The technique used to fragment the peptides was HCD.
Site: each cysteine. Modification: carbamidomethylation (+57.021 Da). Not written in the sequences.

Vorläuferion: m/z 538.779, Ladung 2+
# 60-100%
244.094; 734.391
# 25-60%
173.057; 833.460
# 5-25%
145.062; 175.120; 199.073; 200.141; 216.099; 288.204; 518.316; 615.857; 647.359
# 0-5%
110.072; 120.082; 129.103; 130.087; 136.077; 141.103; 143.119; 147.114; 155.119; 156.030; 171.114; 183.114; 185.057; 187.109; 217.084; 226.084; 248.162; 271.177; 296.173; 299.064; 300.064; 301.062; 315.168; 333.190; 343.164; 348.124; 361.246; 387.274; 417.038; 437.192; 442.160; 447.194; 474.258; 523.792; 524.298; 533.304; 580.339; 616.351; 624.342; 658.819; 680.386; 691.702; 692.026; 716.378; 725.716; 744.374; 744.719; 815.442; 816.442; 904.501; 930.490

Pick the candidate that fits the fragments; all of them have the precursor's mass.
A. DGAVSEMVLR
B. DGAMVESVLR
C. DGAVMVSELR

The peptide is DGAVSEMVLR (A).

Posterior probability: 99%
What each peak is:
y1 +R: 175.120
y2 +L: 288.204
y3 +V: 387.274
y4 +M: 518.316
y5 +E: 647.359
y6 +S: 734.391
y7 +V: 833.460
y8 +A: 904.501
b2 +DG: 173.057
b3 +A: 244.094
b4 +V: 343.164
y2-NH3: 271.177
y6-H2O: 716.378
b3-H2O: 226.084
a2: 145.062
a3: 216.099
a4: 315.168
int. AV-CO: 143.119
int. AV: 171.114
int. VS: 187.109
int. SE-H2O: 199.073
int. SE: 217.084
int. SEM: 348.124
int. VSEM: 447.194